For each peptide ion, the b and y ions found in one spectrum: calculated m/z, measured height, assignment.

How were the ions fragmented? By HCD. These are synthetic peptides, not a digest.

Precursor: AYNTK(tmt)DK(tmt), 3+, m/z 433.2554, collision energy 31
235.108 90 b2
246.155 10 y2(2+)
376.276 200 y1
424.784 220 y3(2+)
475.308 370 y4(2+)
491.303 220 y2
532.329 999 y5(2+)
613.861 60 y6(2+)

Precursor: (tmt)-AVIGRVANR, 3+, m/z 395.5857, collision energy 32
175.119 679 y1
289.162 90 y2
301.207 320 b1
308.188 70 y5(2+)
360.199 380 y3
363.745 270 b5(2+)
393.241 70 y7(2+)
400.276 999 b2
442.775 200 y8(2+)
448.798 140 b7(2+)
459.267 460 y4
505.819 390 b8(2+)
513.360 250 b3
570.381 130 b4

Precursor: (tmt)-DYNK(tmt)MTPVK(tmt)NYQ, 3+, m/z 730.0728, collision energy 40
147.076 230 y1
310.140 100 y2
345.197 999 b1
490.284 549 b4(2+)
508.260 240 b2
555.805 559 b5(2+)
606.328 639 b6(2+)
622.303 340 b3
654.855 70 b7(2+)
704.389 230 b8(2+)
781.441 360 y4
880.509 140 y5
922.511 110 y11(2+)
977.562 719 y6
979.561 260 b4
1078.609 130 y7
1110.602 170 b5
1209.650 70 y8
1211.649 160 b6

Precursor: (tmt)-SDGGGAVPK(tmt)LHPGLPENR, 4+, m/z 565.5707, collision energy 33
175.119 36 y1
258.132 48 y4(2+)
289.162 169 y2
391.711 903 y7(2+)
432.229 48 b2
460.241 48 y8(2+)
493.289 421 b11(3+)
496.295 205 y11(3+)
515.257 505 y4
525.640 48 b12(3+)
529.317 48 y12(3+)
544.647 193 b13(3+)
546.272 12 b4
582.342 229 b14(3+)
603.294 144 b5
610.018 36 y16(3+)
614.359 277 b9(2+)
628.341 72 y5
657.707 205 b16(3+)
670.901 698 b10(2+)
674.331 530 b6
685.363 193 y6
695.412 24 y10(2+)
695.721 36 b17(3+)
739.430 999 b11(2+)
743.938 457 y11(2+)
773.399 205 b7
782.416 782 y7
793.472 12 y12(2+)
873.009 24 b14(2+)
919.474 36 y8

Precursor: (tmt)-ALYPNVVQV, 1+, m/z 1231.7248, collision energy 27
246.145 10 y2
301.207 70 b1
414.291 270 b2
577.355 999 b3
655.377 350 y6
674.407 20 b4
788.450 140 b5
818.441 110 y7
887.519 450 b6
931.525 40 y8
986.587 500 b7
1114.646 270 b8

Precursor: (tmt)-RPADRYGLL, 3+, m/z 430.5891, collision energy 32
132.102 999 y1
193.639 538 b1(2+)
245.186 115 y2
277.684 38 b3(2+)
335.198 692 b4(2+)
386.271 115 b1
413.248 115 b5(2+)
452.748 115 y8(2+)
523.291 115 b7(2+)
579.833 77 b8(2+)
621.372 269 y5
736.399 77 y6
807.436 38 y7
904.489 230 y8

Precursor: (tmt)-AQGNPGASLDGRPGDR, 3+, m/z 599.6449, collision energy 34
175.119 70 y1
301.207 10 b1
329.175 190 y6(2+)
444.220 30 y4
599.302 110 y12(2+)
600.321 999 y5
677.357 20 b12(2+)
811.908 110 b15(2+)
1140.585 40 b10

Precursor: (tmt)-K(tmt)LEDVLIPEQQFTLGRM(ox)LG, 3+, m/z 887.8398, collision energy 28
415.281 20 b3(2+)
472.794 190 b4(2+)
522.329 130 b5(2+)
549.281 40 y5
578.871 599 b6(2+)
635.413 999 b7(2+)
662.365 20 y6
683.939 10 b8(2+)
696.851 270 y12(2+)
748.460 30 b9(2+)
753.393 30 y13(2+)
763.413 40 y7
876.519 30 b11(2+)
910.482 40 y8
950.053 10 b12(2+)
1000.577 10 b13(2+)
1038.540 20 y9
1156.734 50 b6
1166.599 10 y10
1269.818 120 b7
1392.694 170 y12
1505.778 10 y13

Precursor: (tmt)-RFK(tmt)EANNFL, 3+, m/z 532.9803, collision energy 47
132.102 380 y1
193.639 140 b1(2+)
279.170 250 y2
386.271 360 b1
445.802 100 b3(2+)
510.324 539 b4(2+)
532.801 70 y7(2+)
533.340 360 b2
545.842 350 b5(2+)
602.864 999 b6(2+)
659.885 569 b7(2+)

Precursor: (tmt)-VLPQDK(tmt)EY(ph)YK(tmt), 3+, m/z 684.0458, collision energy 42
329.239 999 b1
376.276 190 y1
442.323 539 b2
539.339 120 y2
570.363 20 b6(2+)
634.838 110 y5(2+)
667.434 30 b4
692.352 10 y6(2+)
804.907 80 y8(2+)
861.449 20 y9(2+)
911.411 30 y4

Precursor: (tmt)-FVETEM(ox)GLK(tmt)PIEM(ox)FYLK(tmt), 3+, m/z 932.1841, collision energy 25
376.276 184 y1
377.239 105 b1
476.307 92 b2
489.360 92 y2
605.350 131 b3
643.357 105 y8(2+)
652.423 66 y3
706.397 66 b4
755.423 999 b9(2+)
799.492 79 y4
821.986 131 y9(2+)
835.440 131 b5
860.491 184 b11(2+)
878.528 53 y10(2+)
907.039 118 y11(2+)
925.013 250 b12(2+)
946.527 118 y5
980.556 131 y12(2+)
982.475 39 b6
1039.497 26 b7
1072.065 79 b14(2+)
1075.570 79 y6
1095.601 118 y14(2+)
1152.581 92 b8
1153.596 131 b15(2+)
1160.123 118 y15(2+)
1209.657 145 y16(2+)
1210.138 263 b16(2+)
1285.706 460 y8
1509.839 53 b9

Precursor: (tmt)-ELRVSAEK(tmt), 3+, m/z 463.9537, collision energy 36
253.163 160 y2(2+)
314.703 599 b3(2+)
359.213 619 b1
364.237 20 b4(2+)
376.276 929 y1
407.753 90 b5(2+)
443.271 110 b6(2+)
459.782 70 y6(2+)
472.297 400 b2
505.318 759 y2
507.793 280 b7(2+)
516.324 999 y7(2+)
576.355 599 y3
628.398 30 b3
663.387 829 y4
762.456 360 y5
885.536 40 b6
1014.578 80 b7